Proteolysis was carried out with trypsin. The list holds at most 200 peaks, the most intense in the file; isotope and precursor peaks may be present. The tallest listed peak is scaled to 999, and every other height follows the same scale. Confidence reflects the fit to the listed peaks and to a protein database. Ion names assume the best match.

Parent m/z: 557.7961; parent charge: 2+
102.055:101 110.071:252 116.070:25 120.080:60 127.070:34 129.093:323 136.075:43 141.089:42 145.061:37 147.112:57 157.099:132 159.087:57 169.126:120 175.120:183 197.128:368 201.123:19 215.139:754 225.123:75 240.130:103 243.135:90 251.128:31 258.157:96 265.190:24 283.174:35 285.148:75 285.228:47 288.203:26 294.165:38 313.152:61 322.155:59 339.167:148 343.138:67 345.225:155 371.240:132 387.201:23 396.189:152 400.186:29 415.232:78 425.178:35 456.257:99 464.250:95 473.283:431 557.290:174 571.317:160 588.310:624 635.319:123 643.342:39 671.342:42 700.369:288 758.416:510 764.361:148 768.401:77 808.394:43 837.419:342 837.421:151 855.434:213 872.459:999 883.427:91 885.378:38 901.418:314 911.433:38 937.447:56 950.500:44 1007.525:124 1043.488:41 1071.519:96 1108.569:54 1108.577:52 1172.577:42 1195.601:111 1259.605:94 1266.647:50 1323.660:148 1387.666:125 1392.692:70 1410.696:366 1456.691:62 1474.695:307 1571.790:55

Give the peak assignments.
y1 (175.120), y2 (288.203), y3 (345.225), y4 (473.283), y5 (588.310), y7 (758.416), y8 (872.459), b2 (243.135), y4-NH3 (456.257), y8-NH3 (855.434), b2-H2O (225.123), b3-H2O (339.167), b4-H2O (396.189), a1 (102.055), a2 (215.139), int. NGLD (400.186)

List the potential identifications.
EINGLDQGLR (99%)

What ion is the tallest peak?
m/z 872.459 is labelled y8, which refers to the last 8 residues (NGLDQGLR), charge 1+.

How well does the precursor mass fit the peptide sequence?
Using the theoretical m/z of 557.7962, one obtains an error of -0.2 ppm.